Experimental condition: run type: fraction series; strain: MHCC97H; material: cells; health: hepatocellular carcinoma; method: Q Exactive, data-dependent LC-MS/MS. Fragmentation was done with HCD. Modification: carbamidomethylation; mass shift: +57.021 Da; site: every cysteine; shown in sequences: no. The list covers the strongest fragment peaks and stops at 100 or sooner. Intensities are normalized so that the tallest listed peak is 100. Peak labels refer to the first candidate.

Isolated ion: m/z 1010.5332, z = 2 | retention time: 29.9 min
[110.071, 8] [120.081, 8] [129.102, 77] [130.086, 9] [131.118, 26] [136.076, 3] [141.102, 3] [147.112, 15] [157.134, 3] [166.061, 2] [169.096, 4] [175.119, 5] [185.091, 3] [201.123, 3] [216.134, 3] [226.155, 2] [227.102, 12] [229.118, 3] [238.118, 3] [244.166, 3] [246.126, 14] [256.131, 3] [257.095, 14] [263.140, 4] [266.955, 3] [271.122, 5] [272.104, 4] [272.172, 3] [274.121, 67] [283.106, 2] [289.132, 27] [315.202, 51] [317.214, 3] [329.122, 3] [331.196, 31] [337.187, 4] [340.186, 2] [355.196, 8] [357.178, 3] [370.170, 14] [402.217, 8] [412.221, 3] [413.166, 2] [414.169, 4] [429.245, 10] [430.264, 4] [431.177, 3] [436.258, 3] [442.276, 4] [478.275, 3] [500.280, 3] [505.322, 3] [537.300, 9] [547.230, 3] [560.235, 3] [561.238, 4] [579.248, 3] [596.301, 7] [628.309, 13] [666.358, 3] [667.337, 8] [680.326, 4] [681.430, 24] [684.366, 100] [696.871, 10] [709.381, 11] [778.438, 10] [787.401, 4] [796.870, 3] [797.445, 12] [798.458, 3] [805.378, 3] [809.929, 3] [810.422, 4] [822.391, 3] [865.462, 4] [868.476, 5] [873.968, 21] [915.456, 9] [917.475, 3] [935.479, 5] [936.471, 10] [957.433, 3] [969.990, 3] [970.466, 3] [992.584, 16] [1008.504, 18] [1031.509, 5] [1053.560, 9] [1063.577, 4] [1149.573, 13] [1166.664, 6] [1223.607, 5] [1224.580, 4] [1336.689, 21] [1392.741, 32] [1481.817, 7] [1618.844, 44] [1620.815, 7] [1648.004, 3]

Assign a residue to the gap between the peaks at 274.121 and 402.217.
Peak-to-peak difference 128.096; matches lysine (K), residue mass 128.095.

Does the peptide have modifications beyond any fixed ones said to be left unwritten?
None.

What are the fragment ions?
y(1) +K (147.112), y(3) +PA (315.202), y(4) +N (429.245), y(5) +A (500.280), y(7) +PS (684.366), y(8) +I (797.445), y(9) +A (868.476), y(11) +NA (1053.560), y(12) +L (1166.664), y(14) +PE (1392.741), y(14)(2+) (696.871), y(16) +PE (1618.844), y(16)(2+) (809.929), y(17)(2+) +K (873.968), b(2) +LC (274.121), b(3) +K (402.217), b(5) +PE (628.309), b(11) (1223.607), b(12) +I (1336.689), y(1)-H2O (129.102), y(1)-NH3 (130.086), y(2)-NH3 (201.123), y(4)-NH3 (412.221), y(7)-H2O (666.358), y(7)-NH3 (667.337), y(17)-NH3(2+) (865.462), b(15)-H2O(2+) (787.401), a(2) (246.126), int(PA-CO) (141.102), int(PA) (169.096), int(PS) (185.091), int(KP) (226.155), int(PE) (227.102), int(PSA-H2O) (238.118), int(PSA) (256.131), int(CK) (289.132), int(KPE-H2O) (337.187), int(PEL) (340.186), int(KPE) (355.196), int(ELN) (357.178), int(PSAN) (370.170), int(PELNAA) (596.301), int(PEPELN) (680.326)

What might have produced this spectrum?
LCKPEPELNAAIPSANPAK (high, 99%)

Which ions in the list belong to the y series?
y1, y3, y4, y5, y7, y8, y9, y11, y12, y14, y16 and y17.

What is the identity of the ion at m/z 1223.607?
m/z 1223.607 is identified as b(11), representing the first 11 residues (LCKPEPELNAA), charge 1+.